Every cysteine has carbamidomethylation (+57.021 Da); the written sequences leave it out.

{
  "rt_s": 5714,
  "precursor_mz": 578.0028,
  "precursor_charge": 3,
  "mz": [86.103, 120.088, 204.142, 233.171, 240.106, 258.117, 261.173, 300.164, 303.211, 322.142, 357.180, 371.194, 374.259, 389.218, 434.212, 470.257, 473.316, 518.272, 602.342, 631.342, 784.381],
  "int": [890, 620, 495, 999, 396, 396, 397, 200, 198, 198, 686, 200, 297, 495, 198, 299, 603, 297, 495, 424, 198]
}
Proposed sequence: IFIQEVVSTLEGLVGK
Estimated confidence: 90%
Modifications: none
Formula: C80H134N18O24
Precursor error: +2.7 ppm
Bonds covered: 7 of 15
Precursor neutral mass: 1730.987 Da
Residues whose order the peaks leave open: I1-F2, Q4-E5, V6-L10, G12-L13, G15-K16
Fragment matches:
y2: 204.142
a2: 233.171
b2: 261.173
int LEG: 300.164
y3: 303.211
int QEV: 357.180
int IQE: 371.194
b3: 374.259
y5: 473.316
int FIQE: 518.272
y6: 602.342
b5: 631.342

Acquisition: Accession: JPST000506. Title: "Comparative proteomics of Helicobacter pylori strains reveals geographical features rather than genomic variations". The sample: organism: Helicobacter pylori. The digesting enzyme was trypsin.